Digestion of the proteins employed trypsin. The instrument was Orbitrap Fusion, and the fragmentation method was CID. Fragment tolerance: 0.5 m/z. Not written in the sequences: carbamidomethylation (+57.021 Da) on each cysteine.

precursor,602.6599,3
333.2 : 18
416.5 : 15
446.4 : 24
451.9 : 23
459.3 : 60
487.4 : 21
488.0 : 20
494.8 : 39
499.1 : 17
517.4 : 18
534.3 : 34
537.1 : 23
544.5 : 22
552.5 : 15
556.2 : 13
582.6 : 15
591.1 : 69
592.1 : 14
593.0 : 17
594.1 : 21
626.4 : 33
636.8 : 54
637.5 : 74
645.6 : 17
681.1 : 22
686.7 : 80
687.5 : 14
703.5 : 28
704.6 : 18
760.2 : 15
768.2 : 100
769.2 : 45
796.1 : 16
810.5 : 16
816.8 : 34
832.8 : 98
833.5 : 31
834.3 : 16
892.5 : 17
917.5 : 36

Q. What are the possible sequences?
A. AAEYVAEVAAKGEAIASR
Match probability: 99%
Could also be: none

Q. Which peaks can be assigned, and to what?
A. 768.2 (y15 2+) | 832.8 (y16 2+) | 686.7 (y14 2+) | 636.8 (y13 2+) | 816.8 (b17 2+) | 534.3 (b5) | 833.5 (b8) | 703.5 (y7) | 446.4 (y4) | 451.9 (y9 2+) | 537.1 (y11 2+) | 681.1 (b14 2+) | 487.4 (y10 2+) | 517.4 (y5) | 333.2 (y3) | 645.6 (b13 2+) | 552.5 (b11 2+) | 416.5 (y8 2+)